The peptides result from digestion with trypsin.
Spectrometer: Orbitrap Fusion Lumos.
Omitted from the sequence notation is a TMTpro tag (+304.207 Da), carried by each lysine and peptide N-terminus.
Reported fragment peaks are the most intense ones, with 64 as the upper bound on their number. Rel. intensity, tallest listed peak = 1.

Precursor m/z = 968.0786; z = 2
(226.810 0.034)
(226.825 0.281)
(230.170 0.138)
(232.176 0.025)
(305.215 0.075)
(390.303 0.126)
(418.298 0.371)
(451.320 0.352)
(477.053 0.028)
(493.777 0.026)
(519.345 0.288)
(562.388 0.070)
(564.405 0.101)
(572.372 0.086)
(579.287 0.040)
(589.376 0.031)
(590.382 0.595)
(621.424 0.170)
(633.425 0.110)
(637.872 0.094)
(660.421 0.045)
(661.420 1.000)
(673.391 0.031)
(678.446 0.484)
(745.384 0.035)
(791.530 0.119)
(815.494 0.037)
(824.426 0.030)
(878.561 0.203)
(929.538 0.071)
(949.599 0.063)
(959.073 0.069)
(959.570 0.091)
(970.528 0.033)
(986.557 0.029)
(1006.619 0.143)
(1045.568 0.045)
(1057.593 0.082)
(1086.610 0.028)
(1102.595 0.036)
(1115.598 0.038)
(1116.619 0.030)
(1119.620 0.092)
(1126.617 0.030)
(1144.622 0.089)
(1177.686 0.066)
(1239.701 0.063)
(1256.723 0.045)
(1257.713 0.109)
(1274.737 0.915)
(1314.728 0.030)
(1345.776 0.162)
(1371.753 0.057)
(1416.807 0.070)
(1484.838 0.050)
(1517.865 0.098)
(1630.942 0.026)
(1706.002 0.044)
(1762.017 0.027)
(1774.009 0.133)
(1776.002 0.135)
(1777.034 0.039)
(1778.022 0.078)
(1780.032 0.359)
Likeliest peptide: LTAAPGNGASIGGLK
ID confidence: secure, 99%
Mods: only the fixed ones; Precursor error: -1.0 ppm; Cleavages seen: 14 of 14; Neutral mass: 1934.143 Da; Order not fixed by the main ion series: none
Fragment ions:
(226.810 0.034) "?"
(226.825 0.281) "?"
(230.170 0.138) "?"
(232.176 0.025) "?"
(305.215 0.075) "cleaved tag"
(390.303 0.126) "a1"
(418.298 0.371) "b1"
(451.320 0.352) "y1"
(477.053 0.028) "?"
(493.777 0.026) "?"
(519.345 0.288) "b2"
(562.388 0.070) "a3"
(564.405 0.101) "y2"
(572.372 0.086) "b3-H2O"
(579.287 0.040) "?"
(589.376 0.031) "?"
(590.382 0.595) "b3"
(621.424 0.170) "y3"
(633.425 0.110) "a4"
(637.872 0.094) "y11++"
(660.421 0.045) "?"
(661.420 1.000) "b4"
(673.391 0.031) "y12++"
(678.446 0.484) "y4"
(745.384 0.035) "?"
(791.530 0.119) "y5"
(815.494 0.037) "b6"
(824.426 0.030) "?"
(878.561 0.203) "y6"
(929.538 0.071) "b7"
(949.599 0.063) "y7"
(959.073 0.069) "parent-H2O++"
(959.570 0.091) "parent-NH3++"
(970.528 0.033) "?"
(986.557 0.029) "b8"
(1006.619 0.143) "y8"
(1045.568 0.045) "?"
(1057.593 0.082) "b9"
(1086.610 0.028) "?"
(1102.595 0.036) "?"
(1115.598 0.038) "?"
(1116.619 0.030) "?"
(1119.620 0.092) "?"
(1126.617 0.030) "b10-H2O"
(1144.622 0.089) "b10"
(1177.686 0.066) "y10"
(1239.701 0.063) "b11-H2O"
(1256.723 0.045) "y11-H2O"
(1257.713 0.109) "b11"
(1274.737 0.915) "y11"
(1314.728 0.030) "b12"
(1345.776 0.162) "y12"
(1371.753 0.057) "b13"
(1416.807 0.070) "y13"
(1484.838 0.050) "b14"
(1517.865 0.098) "y14"
(1630.942 0.026) "?"
(1706.002 0.044) "?"
(1762.017 0.027) "?"
(1774.009 0.133) "?"
(1776.002 0.135) "?"
(1777.034 0.039) "?"
(1778.022 0.078) "?"
(1780.032 0.359) "?"